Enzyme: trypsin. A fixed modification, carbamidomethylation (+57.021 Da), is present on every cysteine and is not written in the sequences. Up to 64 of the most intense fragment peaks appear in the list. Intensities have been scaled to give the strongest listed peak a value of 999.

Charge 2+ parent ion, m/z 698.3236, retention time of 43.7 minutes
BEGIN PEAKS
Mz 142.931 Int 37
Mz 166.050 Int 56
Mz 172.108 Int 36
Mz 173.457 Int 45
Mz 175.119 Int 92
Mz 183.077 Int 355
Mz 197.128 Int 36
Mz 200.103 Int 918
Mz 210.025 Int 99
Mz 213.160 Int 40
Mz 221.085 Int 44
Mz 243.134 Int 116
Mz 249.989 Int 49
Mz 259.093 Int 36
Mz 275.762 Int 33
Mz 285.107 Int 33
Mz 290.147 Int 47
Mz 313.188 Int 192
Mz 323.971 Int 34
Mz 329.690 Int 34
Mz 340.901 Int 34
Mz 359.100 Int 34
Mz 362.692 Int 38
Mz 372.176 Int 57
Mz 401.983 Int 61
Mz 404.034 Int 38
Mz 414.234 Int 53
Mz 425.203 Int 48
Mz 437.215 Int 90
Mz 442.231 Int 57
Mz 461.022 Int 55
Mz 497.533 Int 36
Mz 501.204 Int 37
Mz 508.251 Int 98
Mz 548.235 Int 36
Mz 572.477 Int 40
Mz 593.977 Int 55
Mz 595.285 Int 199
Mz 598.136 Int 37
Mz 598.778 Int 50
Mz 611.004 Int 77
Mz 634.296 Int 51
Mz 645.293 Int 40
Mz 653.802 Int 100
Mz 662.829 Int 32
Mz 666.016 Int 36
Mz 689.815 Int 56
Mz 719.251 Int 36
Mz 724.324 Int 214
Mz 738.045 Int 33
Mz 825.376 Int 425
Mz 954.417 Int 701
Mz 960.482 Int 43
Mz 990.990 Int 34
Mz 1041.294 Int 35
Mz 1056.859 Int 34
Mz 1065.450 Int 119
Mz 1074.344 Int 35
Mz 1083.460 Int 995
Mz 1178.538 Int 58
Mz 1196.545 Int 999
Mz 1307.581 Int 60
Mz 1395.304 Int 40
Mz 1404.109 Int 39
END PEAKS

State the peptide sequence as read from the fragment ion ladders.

Charge 2+ and m/z 698.3236 put the neutral mass of the precursor at 1394.633 Da.

We read the y series from the C-terminus, starting from water plus a proton (19.018):
y1 175.119: +156.101 = R
y2 290.147: +115.028 = D
y3 437.215: +147.068 = F
y4 508.251: +71.036 = A
y5 595.285: +87.034 = S
y6 724.324: +129.039 = E
y7 825.376: +101.052 = T
y8 954.417: +129.041 = E
y9 1083.460: +129.043 = E
y10 1196.545: +113.085 = L/I
Last y ion to MH+: 199.09 = a gap (could be A + Q, in either order)

Reading the b ions from the N-terminus, with a proton (1.007) as the start:
b2 200.103: +199.096 = a gap (could be A + Q, in either order)
b3 313.188: +113.085 = L/I
b4 442.231: +129.043 = E

That gives {199.096}LEETESAFDR; these steps do not settle the rest. Leu and Ile weigh the same, so both are written L.

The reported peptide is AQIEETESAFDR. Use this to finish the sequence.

The gap of 199.096 is AQ, calculated 199.096.
Peptide mass: 1394.631 Da (calculated).

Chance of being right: 0.99
Matched peaks:
a2: 172.108
y1: 175.119
b2-NH3: 183.077
b2: 200.103
int. IE: 243.134
int. EE: 259.093
y2: 290.147
b3: 313.188
int. IEE: 372.176
a4: 414.234
b4-NH3: 425.203
y3: 437.215
b4: 442.231
y4: 508.251
y5: 595.285
y10++: 598.778
y11-H2O++: 653.802
parent-NH3++: 689.815
y6: 724.324
y7: 825.376
y8: 954.417
y9-H2O: 1065.450
y9: 1083.460
y10-H2O: 1178.538
y10: 1196.545
y11-NH3: 1307.581